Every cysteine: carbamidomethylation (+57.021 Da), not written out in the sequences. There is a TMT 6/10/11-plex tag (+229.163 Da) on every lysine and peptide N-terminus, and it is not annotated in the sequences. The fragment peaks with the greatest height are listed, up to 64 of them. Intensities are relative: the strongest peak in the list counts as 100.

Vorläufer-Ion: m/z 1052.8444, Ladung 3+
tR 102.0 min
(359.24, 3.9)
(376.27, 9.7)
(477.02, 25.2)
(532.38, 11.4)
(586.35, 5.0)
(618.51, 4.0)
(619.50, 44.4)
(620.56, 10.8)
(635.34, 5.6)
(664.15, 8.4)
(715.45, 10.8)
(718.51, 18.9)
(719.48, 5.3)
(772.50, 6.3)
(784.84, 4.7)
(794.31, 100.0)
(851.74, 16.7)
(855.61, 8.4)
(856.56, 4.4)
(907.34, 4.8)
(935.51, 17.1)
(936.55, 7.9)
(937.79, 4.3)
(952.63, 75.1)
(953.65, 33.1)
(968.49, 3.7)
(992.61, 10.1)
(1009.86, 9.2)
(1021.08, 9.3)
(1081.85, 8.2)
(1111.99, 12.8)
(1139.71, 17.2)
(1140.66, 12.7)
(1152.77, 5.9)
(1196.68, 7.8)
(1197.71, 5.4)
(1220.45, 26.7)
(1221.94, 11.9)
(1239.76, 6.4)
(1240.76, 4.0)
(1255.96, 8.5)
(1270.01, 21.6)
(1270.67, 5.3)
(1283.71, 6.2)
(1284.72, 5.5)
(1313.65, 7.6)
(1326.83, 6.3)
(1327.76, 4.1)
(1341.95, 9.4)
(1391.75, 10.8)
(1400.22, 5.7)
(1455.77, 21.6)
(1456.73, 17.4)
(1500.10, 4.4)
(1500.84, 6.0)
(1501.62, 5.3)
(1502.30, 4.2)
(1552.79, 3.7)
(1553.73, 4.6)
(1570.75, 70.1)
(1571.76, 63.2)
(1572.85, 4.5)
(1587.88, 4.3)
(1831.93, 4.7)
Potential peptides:
1) EVQEGYGFGSGDDPYSSAEPHVSGVK (prob. 0.99)
Modified residues: only the fixed ones | Matched intensity: 88% | Backbone bonds with an ion: 22 of 25 | Species: Homo sapiens | Measured neutral mass: 3155.511 Da
Annotated peaks: y1 = 376.27; y3 = 532.38; y4 = 619.50; y5 = 718.51; y6 = 855.61; y7 = 952.63; y7^2+ = 477.02; y8 = 1081.85; y9 = 1152.77; y10 = 1239.76; y11 = 1326.83; y11^2+ = 664.15; y13^2+ = 794.31; y14^2+ = 851.74; y18^2+ = 1009.86; y20^2+ = 1111.99; y22^2+ = 1221.94; b1 = 359.24; b3 = 586.35; b4 = 715.45; b5 = 772.50; b6 = 935.51; b7 = 992.61; b8 = 1139.71; b9 = 1196.68; b10 = 1283.71; b12 = 1455.77; b13 = 1570.75; b21^2+ = 1220.45; b22^2+ = 1270.01; b24^2+ = 1341.95; b13-18 = 1552.79; b13-17 = 1553.73; y4 M+1 = 620.56; y5 M+1 = 719.48; y6 M+1 = 856.56; b6 M+1 = 936.55; y7 M+1 = 953.65; b8 M+1 = 1140.66; b9 M+1 = 1197.71; y10 M+1 = 1240.76; b10 M+1 = 1284.72; y11 M+1 = 1327.76; b12 M+1 = 1456.73; b13 M+1 = 1571.76

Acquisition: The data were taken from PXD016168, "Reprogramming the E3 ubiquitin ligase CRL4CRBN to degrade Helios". The sample was obtained from Homo sapiens. Recorded for this sample: run type: fraction series; strain: Jurkat; material: cells; health: T-cell acute lymphoblastic leukemia cell line; time: 4 hours; tmt channels: vehicle (DMSO) x3, ALV1 1 µM, ALV2 1 µM; fraction: 12. Enzymatic digestion was performed using trypsin. MS/MS on Orbitrap Fusion Lumos, fragmentation by CID. Fragment tolerance: 0.5 m/z.